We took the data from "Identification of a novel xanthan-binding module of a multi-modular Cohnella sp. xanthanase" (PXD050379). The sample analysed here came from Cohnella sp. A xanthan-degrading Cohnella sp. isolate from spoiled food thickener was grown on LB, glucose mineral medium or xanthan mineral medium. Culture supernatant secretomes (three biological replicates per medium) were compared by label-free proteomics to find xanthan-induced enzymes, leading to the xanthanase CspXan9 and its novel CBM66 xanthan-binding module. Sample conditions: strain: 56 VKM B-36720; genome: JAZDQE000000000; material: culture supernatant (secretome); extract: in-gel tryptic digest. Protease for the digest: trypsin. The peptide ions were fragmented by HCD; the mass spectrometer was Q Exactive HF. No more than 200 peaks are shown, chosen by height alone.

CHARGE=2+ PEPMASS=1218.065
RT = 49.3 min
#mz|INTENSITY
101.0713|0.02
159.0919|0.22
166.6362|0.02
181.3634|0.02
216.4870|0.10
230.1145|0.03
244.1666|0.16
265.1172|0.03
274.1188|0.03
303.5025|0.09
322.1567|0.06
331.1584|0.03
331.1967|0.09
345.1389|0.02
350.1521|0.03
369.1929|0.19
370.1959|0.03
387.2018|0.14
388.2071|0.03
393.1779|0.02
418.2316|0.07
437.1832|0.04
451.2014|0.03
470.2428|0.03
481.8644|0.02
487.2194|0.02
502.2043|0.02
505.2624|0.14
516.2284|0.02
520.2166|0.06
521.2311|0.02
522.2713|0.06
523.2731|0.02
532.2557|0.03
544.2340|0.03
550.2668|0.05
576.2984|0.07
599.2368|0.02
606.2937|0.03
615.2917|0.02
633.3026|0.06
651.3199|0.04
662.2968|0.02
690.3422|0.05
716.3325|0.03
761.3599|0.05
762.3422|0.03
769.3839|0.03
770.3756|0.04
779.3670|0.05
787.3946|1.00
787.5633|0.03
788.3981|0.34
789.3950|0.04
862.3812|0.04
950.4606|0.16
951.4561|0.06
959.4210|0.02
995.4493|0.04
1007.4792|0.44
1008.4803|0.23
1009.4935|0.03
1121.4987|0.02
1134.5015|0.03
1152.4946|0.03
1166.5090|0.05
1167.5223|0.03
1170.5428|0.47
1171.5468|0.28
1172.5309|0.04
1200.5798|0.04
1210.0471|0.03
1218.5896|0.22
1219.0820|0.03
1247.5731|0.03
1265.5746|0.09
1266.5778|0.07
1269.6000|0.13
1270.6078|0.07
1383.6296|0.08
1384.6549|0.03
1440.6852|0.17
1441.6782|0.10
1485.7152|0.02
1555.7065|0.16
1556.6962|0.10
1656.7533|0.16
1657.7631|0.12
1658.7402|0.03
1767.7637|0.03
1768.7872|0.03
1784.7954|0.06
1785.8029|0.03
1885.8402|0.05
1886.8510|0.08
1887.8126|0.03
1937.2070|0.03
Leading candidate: unidentified
Precursor neutral mass: 2434.115 Da